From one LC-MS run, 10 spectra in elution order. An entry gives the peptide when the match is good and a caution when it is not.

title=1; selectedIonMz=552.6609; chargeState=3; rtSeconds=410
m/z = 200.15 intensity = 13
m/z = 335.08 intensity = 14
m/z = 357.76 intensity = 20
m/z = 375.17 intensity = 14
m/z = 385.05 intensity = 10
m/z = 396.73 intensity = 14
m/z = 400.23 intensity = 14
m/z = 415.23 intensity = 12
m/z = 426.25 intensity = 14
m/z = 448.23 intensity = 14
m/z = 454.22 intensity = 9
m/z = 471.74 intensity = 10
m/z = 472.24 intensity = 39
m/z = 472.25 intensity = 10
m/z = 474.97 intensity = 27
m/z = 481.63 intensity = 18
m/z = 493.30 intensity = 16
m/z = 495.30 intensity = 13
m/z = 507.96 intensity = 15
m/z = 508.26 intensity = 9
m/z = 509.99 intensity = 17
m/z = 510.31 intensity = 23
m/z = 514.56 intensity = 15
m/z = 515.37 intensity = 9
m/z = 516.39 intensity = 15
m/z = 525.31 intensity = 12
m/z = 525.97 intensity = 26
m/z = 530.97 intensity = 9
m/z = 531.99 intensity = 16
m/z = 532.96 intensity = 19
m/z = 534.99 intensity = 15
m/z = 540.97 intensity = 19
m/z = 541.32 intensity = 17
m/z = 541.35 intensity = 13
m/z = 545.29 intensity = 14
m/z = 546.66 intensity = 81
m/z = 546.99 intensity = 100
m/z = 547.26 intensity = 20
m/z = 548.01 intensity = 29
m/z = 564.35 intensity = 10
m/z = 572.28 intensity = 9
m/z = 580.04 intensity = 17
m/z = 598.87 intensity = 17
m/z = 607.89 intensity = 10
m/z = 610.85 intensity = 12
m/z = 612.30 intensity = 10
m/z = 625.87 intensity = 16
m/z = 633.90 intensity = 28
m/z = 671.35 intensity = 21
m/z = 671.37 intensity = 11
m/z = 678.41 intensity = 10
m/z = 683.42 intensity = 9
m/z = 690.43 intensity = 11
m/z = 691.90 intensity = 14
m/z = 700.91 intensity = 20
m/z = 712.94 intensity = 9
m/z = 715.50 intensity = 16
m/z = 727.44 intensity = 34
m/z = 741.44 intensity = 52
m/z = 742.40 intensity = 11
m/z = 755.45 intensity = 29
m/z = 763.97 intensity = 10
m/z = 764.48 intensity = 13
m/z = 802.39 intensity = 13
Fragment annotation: 546.99 = parent-NH3(3+) | 546.66 = parent-H2O(3+) | 741.44 = b14(2+) | 755.45 = y14-NH3(2+) | 633.90 = y11-NH3(2+) | 671.35 = b7 | 357.76 = y6(2+) | 691.90 = b13(2+) | 471.74 = b9(2+) | 763.97 = y14(2+) | 683.42 = y12-NH3(2+) | 515.37 = y4
Likeliest peptide: [Acetyl]-SSGVAARRDAKKLVR
Probability: 90%
Modifications: acetylation on the N-terminus | Error: +1.1 ppm | Bonds covered: 6 of 14 | Organism: Mus musculus | Precursor neutral mass: 1654.961 Da | Residues the ladder does not order: S2-R7, R8-D9, A10-K11, K12-L13

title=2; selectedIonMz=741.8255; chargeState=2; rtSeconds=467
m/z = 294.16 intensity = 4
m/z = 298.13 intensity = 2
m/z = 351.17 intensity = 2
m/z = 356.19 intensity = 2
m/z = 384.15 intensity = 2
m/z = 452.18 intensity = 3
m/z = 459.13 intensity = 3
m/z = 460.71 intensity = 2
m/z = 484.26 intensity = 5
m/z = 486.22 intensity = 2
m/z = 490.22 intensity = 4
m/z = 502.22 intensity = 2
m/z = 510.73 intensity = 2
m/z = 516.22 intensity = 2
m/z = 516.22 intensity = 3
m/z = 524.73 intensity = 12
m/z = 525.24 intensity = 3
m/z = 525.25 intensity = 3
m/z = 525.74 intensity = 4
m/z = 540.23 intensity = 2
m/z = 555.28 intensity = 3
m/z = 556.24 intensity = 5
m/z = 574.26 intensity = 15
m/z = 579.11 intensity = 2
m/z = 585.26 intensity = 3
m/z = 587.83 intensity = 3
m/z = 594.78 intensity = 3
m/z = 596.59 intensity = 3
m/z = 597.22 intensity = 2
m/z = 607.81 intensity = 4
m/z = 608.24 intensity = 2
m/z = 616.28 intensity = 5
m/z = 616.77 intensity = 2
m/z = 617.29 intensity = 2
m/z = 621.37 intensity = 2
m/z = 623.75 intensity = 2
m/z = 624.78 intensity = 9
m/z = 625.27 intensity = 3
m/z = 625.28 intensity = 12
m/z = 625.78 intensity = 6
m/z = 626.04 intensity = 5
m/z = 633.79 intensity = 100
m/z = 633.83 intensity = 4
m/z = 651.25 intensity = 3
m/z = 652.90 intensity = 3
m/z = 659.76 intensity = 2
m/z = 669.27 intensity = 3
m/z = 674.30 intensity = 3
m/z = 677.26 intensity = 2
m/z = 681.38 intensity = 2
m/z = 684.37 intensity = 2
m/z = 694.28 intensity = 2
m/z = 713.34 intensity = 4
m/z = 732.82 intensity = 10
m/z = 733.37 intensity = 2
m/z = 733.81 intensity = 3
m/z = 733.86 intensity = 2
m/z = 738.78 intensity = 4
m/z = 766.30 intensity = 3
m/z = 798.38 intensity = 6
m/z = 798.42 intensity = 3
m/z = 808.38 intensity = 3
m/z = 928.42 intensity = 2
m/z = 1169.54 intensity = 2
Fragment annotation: 633.79 = y12(2+) | 625.28 = y12-NH3(2+) | 732.82 = parent-H2O(2+) | 624.78 = y12-H2O(2+) | 798.38 = y8 | 484.26 = y5 | 556.24 = b5 | 294.16 = int GHV | 555.28 = y6 | 585.26 = y11(2+) | 623.75 = b12-H2O(2+) | 356.19 = y3
Likeliest peptide: DTPNQEDQAAGHVT
Probability: 99%
Modifications: none | Error: -1.2 ppm | Bonds covered: 7 of 13 | Organism: Mus musculus | Precursor neutral mass: 1481.636 Da | Residues the ladder does not order: D1-T2, N4-Q5, D7-Q8, A10-G11, H12-T14

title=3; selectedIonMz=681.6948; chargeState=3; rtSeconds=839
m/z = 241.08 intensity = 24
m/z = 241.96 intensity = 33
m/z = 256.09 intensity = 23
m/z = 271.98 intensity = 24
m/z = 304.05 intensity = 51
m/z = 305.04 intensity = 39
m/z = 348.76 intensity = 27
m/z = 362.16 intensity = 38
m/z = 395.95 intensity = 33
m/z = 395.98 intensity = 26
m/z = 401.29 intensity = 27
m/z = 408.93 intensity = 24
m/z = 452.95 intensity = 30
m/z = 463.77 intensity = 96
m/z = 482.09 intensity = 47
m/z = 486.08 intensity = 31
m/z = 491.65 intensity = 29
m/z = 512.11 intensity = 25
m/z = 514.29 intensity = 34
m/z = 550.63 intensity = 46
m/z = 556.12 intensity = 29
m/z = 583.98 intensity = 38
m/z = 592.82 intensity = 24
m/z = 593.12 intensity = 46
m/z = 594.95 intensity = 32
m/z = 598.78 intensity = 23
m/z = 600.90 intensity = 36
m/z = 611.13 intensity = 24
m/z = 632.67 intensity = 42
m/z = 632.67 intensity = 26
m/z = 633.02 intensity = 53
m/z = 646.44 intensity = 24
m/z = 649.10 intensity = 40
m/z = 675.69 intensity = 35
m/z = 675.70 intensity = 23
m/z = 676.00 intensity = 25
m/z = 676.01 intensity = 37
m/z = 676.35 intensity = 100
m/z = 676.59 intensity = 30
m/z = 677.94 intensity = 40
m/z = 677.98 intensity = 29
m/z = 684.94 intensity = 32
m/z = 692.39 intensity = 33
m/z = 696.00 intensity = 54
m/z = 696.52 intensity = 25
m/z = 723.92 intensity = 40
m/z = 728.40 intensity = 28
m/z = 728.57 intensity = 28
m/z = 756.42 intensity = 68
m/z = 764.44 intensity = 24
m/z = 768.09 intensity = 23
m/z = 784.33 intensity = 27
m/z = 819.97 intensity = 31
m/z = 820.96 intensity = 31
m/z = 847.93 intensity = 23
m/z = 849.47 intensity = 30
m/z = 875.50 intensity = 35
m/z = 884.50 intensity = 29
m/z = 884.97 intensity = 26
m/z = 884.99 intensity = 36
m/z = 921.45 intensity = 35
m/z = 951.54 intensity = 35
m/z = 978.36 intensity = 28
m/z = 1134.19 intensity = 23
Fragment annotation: 463.77 = b9(2+) | 676.01 = parent-NH3(3+) | 675.69 = parent-H2O(3+) | 921.45 = y16-NH3(2+) | 819.97 = b15(2+) | 592.82 = b11(2+) | 847.93 = y15-NH3(2+)
Likeliest peptide: AIFGGARPREEVVQKEQE
Probability: 60%
Precursor neutral mass: 2042.063 Da

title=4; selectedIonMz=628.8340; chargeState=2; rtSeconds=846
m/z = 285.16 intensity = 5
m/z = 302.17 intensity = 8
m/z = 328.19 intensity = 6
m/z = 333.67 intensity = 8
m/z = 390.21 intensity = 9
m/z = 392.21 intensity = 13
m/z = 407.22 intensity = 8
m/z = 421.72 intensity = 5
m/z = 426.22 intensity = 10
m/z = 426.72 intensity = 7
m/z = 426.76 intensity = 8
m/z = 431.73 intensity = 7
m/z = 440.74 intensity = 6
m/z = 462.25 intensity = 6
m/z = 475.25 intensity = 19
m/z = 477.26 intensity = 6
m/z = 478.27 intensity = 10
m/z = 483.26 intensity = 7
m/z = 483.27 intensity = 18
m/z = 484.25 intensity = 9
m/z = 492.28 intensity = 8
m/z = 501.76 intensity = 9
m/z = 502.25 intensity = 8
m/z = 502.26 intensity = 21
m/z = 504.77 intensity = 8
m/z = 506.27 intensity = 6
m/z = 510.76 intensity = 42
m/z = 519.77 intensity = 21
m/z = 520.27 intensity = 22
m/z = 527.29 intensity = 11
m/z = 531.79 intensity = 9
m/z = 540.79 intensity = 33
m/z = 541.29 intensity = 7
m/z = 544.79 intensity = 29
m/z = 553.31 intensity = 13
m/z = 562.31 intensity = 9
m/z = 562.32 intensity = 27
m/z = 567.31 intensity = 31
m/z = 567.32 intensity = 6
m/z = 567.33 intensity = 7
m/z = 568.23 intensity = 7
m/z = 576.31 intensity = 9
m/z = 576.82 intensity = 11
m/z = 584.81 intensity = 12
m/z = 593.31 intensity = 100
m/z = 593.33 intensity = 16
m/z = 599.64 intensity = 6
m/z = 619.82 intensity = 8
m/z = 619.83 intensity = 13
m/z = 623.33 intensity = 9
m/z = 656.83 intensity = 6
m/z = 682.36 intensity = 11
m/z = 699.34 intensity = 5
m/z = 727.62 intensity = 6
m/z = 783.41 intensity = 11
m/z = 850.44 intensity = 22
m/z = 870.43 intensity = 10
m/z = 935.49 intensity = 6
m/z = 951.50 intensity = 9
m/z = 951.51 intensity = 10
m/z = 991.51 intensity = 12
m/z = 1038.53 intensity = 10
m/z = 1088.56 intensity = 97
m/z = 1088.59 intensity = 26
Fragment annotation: 593.31 = y12(2+) | 1088.56 = y11 | 510.76 = b11-H2O(2+) | 567.31 = b12-H2O(2+) | 544.79 = y11(2+) | 520.27 = b11(2+)+i | 850.44 = b9 | 519.77 = b11(2+) | 619.83 = parent-H2O(2+) | 584.81 = y12-NH3(2+) | 991.51 = y10 | 1038.53 = b11 | 623.33 = b7 | 576.31 = b12(2+) | 951.50 = b10 | 302.17 = int ITS | 407.22 = y4
Likeliest peptide: APPGGRSNITSLS
Probability: 99%
Modifications: none | Error: +1.1 ppm | Bonds covered: 8 of 12 | Precursor neutral mass: 1255.653 Da | Residues the ladder does not order: G4-S7, N8-I9

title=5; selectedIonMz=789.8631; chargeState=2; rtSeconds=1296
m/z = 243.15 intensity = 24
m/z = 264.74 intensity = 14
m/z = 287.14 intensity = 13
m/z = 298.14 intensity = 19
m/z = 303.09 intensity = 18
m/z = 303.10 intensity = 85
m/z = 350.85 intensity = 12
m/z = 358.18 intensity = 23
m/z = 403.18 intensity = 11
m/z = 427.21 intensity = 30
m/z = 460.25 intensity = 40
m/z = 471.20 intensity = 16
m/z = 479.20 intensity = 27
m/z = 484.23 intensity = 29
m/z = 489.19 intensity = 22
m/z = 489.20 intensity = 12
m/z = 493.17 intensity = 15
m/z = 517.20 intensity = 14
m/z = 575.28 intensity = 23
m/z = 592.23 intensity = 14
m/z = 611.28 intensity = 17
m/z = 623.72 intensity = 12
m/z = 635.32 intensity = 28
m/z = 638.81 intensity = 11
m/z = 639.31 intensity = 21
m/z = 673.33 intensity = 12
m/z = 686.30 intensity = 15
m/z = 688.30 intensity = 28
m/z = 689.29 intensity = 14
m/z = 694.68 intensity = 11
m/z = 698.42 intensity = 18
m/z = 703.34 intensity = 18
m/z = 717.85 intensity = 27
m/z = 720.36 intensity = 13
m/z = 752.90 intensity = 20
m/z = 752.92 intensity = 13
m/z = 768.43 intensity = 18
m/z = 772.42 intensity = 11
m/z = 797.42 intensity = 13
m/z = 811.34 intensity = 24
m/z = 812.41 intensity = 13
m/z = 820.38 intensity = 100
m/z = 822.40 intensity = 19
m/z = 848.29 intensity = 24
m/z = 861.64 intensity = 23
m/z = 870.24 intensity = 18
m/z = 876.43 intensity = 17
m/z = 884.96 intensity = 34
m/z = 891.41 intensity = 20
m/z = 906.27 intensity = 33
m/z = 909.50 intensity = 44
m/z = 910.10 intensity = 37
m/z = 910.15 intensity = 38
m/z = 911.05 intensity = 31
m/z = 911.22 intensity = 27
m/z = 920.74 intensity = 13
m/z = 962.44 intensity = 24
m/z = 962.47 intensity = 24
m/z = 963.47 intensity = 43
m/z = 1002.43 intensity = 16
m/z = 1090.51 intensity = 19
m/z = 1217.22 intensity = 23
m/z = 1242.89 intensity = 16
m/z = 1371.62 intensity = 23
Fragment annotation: 820.38 = y8 | 303.10 = b2 | 460.25 = y4 | 688.30 = b6 | 962.47 = y10 | 358.18 = y7-H2O(2+) | 575.28 = y5 | 891.41 = y9 | 1090.51 = y11 | 703.34 = y14(2+) | 471.20 = b4-H2O | 287.14 = y2-NH3 | 489.20 = b4 | 638.81 = y13(2+)
Likeliest peptide: [Acetyl]-MEVSQAASGTDGVRE
Probability: 99%
Modifications: acetylation on the N-terminus | Error: +7.9 ppm | Bonds covered: 8 of 14 | Organism: Mus musculus | Precursor neutral mass: 1577.712 Da | Residues the ladder does not order: V3-S4, S8-T10, G12-E15

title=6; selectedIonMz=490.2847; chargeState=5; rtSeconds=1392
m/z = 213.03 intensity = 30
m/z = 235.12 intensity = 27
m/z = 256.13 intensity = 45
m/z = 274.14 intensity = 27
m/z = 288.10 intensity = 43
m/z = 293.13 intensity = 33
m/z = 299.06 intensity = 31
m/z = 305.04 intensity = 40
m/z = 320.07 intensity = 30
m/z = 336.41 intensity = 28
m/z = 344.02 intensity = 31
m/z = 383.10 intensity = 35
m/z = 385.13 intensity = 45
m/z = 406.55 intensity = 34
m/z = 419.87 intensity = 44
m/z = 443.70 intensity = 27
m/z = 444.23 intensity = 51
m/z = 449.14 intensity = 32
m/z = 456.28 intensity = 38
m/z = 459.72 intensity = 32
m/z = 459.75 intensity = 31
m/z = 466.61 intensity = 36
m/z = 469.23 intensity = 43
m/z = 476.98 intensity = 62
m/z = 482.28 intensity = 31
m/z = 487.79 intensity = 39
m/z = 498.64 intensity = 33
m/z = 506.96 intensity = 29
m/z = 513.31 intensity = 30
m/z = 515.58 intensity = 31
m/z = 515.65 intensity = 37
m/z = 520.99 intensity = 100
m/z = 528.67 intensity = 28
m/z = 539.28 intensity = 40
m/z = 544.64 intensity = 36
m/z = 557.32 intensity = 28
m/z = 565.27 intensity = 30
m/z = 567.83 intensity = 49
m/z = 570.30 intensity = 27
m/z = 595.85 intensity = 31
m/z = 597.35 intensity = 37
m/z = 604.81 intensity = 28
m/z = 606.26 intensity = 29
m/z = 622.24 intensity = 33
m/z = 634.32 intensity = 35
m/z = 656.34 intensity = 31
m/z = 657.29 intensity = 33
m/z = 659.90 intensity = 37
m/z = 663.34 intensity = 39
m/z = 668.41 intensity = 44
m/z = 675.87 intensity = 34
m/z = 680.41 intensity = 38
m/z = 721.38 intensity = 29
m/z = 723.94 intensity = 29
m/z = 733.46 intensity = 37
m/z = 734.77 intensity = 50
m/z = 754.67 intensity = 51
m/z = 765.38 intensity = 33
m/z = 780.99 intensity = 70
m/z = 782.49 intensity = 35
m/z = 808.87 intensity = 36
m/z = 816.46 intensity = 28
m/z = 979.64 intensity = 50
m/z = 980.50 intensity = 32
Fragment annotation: 520.99 = y13(3+) | 780.99 = y13(2+) | 979.64 = y8 | 256.13 = b3-H2O | 668.41 = y11(2+) | 659.90 = y11-NH3(2+) | 657.29 = b7-H2O | 723.94 = y12-NH3(2+) | 274.14 = b3
Likeliest peptide: SSVSNEALVPKQDLPQIKRPLK
Probability: 60%
Precursor neutral mass: 2446.387 Da

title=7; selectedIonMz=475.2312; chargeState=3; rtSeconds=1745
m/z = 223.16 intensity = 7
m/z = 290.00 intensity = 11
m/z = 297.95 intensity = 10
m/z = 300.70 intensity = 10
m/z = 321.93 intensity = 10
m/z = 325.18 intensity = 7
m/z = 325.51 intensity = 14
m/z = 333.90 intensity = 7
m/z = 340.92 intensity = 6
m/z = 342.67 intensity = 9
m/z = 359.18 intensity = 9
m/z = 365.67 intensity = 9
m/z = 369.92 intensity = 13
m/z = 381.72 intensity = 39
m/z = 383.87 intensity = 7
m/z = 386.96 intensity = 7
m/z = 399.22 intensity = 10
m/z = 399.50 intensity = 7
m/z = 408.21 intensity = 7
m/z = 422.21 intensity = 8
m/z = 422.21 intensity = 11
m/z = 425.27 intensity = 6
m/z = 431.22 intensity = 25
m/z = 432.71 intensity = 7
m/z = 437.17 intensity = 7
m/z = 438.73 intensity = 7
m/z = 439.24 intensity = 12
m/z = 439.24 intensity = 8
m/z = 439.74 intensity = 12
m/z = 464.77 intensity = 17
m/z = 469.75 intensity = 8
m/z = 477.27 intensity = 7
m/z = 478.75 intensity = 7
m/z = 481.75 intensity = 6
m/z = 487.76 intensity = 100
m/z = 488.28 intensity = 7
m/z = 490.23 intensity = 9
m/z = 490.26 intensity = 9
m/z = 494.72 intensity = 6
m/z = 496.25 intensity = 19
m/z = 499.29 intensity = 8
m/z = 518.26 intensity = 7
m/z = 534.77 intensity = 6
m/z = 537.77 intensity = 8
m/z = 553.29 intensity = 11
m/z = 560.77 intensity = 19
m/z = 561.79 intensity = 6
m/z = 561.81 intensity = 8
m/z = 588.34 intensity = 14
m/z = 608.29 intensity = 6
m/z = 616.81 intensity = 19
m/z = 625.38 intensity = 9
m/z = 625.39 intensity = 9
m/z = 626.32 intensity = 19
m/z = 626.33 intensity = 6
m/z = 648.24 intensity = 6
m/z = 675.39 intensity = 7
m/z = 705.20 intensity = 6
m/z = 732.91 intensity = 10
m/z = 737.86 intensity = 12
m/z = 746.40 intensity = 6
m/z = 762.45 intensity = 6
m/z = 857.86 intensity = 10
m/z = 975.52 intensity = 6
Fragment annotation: 487.76 = y8(2+) | 381.72 = y6(2+) | 616.81 = y10-H2O(2+) | 325.51 = y8(3+) | 439.74 = y7(2+)+i | 439.24 = y7(2+) | 625.38 = y5 | 478.75 = y8-H2O(2+) | 437.17 = int PDHS | 762.45 = y6
Likeliest peptide: [Acetyl]-MEFPDHSRHLL
Probability: 90%
Modifications: acetylation on the N-terminus | Error: +0.2 ppm | Bonds covered: 4 of 10 | Organism: Mus musculus | Precursor neutral mass: 1422.672 Da | Residues the ladder does not order: M1-F3, S7-L11

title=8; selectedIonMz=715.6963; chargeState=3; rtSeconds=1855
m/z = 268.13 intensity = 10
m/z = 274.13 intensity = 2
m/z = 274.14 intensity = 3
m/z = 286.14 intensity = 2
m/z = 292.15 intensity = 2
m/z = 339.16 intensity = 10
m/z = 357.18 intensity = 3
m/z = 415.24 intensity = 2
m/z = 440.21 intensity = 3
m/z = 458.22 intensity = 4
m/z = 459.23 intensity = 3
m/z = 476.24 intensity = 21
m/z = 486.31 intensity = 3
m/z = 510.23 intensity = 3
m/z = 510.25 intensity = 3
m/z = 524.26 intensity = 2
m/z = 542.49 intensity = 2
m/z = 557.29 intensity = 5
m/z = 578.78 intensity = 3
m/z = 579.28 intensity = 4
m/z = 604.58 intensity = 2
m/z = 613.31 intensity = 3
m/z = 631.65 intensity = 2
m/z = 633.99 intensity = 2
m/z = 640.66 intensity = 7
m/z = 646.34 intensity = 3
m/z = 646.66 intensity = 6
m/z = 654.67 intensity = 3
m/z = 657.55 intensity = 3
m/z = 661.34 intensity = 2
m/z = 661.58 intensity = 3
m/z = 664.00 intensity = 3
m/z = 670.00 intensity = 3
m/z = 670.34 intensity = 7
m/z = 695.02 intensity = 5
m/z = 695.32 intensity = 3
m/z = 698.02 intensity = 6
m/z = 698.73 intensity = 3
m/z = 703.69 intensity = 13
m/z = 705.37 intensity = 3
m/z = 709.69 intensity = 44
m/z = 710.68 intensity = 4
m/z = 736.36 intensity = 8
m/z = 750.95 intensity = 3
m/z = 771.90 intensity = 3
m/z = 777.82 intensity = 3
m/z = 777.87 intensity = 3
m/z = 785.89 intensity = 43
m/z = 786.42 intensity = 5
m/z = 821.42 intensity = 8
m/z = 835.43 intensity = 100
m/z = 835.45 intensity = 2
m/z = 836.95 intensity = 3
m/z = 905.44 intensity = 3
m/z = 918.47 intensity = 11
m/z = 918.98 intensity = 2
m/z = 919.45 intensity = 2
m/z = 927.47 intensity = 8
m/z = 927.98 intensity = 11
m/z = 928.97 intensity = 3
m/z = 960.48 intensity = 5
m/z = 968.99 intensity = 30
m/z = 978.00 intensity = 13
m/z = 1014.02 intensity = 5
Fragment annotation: 835.43 = b16(2+) | 709.69 = parent-H2O(3+) | 785.89 = b15(2+) | 968.99 = b19-H2O(2+) | 476.24 = y5 | 978.00 = b19(2+) | 918.47 = b18-H2O(2+) | 927.47 = b18(2+) | 736.36 = b14(2+) | 557.29 = y6-H2O | 458.22 = y5-H2O | 579.28 = b11(2+)+i | 578.78 = b11(2+) | 357.18 = int PSTA | 274.14 = y3-H2O | 510.23 = b5 | 510.25 = b10(2+) | 415.24 = int PFAV | 292.15 = y3
Likeliest peptide: DLSGHNLANPHPFAVVPSTAT
Probability: 90%
Modifications: none | Error: +0.9 ppm | Bonds covered: 8 of 20 | Organism: Mus musculus | Precursor neutral mass: 2144.067 Da | Residues the ladder does not order: D1-H5, N6-P10, P12-A14, P17-S18, A20-T21

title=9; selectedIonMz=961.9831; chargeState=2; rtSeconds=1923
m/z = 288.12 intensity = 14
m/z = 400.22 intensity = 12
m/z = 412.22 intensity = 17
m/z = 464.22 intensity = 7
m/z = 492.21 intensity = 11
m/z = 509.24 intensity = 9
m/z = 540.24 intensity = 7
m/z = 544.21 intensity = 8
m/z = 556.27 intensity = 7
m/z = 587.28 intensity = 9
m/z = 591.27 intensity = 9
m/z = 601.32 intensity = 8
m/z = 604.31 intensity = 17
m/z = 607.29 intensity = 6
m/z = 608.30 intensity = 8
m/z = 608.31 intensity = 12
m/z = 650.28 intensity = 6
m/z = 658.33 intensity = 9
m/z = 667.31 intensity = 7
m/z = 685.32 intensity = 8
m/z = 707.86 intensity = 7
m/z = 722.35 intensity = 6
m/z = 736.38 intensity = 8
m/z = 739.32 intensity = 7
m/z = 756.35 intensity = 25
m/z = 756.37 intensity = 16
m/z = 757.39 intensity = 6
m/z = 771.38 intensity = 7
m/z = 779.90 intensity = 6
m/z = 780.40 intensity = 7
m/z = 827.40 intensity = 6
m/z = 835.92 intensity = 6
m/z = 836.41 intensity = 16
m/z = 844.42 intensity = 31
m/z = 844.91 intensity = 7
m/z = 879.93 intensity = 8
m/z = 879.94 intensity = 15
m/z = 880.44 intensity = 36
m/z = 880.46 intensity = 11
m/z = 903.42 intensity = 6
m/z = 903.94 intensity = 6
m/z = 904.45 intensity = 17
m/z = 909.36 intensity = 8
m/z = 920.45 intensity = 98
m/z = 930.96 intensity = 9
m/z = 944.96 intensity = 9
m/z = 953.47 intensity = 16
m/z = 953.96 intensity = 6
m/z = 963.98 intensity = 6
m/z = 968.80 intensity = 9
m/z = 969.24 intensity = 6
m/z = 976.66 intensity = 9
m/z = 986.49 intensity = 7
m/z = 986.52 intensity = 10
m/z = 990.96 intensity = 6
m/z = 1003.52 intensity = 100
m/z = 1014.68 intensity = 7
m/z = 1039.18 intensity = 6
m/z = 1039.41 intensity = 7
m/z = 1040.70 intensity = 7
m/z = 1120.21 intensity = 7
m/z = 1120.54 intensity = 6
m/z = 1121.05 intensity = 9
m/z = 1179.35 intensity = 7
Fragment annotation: 1003.52 = b10 | 920.45 = y9 | 844.42 = b17(2+) | 412.22 = int VPTN | 904.45 = b9 | 953.47 = parent-NH3(2+) | 879.94 = b18(2+) | 400.22 = b5 | 658.33 = b13(2+) | 509.24 = y5 | 601.32 = b12(2+) | 608.30 = y6 | 736.38 = b15(2+) | 780.40 = b16(2+)+i | 707.86 = b14(2+) | 556.27 = int PTNVGS | 771.38 = b16-NH3(2+) | 986.49 = b10-NH3 | 722.35 = y7 | 757.39 = b8 | 903.42 = y9-NH3 | 835.92 = b17-NH3(2+) | 779.90 = b16(2+)
Likeliest peptide: SGGVVKDNFVPTNVGSEAF-[Amidated]
Probability: 99%
Modifications: amidation on the C-terminus | Error: -0.9 ppm | Bonds covered: 11 of 18 | Organism: Mus musculus | Precursor neutral mass: 1921.952 Da | Residues the ladder does not order: S1-V5, K6-N8, P11-T12

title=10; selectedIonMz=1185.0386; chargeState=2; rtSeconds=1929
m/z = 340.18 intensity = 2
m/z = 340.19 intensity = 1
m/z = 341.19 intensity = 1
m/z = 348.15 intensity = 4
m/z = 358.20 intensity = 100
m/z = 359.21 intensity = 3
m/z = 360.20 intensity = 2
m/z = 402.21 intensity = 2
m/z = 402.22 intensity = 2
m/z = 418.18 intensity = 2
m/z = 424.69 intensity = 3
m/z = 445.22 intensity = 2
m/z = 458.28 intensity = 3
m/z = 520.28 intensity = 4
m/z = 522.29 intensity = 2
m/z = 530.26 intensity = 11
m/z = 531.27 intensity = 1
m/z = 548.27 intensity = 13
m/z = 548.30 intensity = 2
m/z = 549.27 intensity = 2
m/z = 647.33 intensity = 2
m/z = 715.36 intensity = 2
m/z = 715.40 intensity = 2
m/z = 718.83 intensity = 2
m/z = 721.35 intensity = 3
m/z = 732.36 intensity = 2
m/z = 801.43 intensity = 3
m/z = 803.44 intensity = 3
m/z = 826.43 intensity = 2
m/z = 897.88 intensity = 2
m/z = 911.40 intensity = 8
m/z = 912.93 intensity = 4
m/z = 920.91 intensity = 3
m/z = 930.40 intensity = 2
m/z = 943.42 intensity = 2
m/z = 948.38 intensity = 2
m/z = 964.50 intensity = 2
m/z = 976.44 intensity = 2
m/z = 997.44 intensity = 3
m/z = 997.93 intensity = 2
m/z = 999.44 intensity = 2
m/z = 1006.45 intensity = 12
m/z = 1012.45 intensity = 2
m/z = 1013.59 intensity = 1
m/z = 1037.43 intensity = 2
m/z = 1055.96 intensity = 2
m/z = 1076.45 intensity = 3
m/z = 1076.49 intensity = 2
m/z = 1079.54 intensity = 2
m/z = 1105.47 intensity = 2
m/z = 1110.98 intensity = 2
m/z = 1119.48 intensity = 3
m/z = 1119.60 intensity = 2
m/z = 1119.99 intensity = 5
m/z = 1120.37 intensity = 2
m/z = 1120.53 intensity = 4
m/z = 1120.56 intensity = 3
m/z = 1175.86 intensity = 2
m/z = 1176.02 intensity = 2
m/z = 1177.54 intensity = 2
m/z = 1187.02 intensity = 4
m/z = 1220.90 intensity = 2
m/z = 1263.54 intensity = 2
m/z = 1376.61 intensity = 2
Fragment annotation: 358.20 = y3 | 548.27 = b5 | 1006.45 = b18(2+) | 530.26 = b5-H2O | 911.40 = y16(2+) | 1119.99 = b20(2+)+i | 348.15 = b3 | 801.43 = y7 | 997.44 = b18-H2O(2+) | 1119.48 = b20(2+) | 1376.61 = y12-NH3 | 964.50 = y8 | 976.44 = b9 | 732.36 = b7 | 997.93 = b18-NH3(2+) | 1110.98 = b20-NH3(2+) | 948.38 = b17-NH3(2+) | 1105.47 = b10 | 1176.02 = parent-H2O(2+) | 340.19 = y3-H2O
Likeliest peptide: FAESLPSDEEGENYSKEVPEI
Probability: 90%
Modifications: none | Error: +1.4 ppm | Bonds covered: 9 of 20 | Organism: Mus musculus | Precursor neutral mass: 2368.063 Da | Residues the ladder does not order: F1-E3, S4-L5, P6-S7, D8-E9, G11-N13, S15-V18, P19-E20

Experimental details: The sample comes from Mus musculus. Recorded for this sample: material: cerebellum; extract: endogenous peptide extract. The peptides went into the measurement without being digested by a protease. Instrument used: timsTOF HT.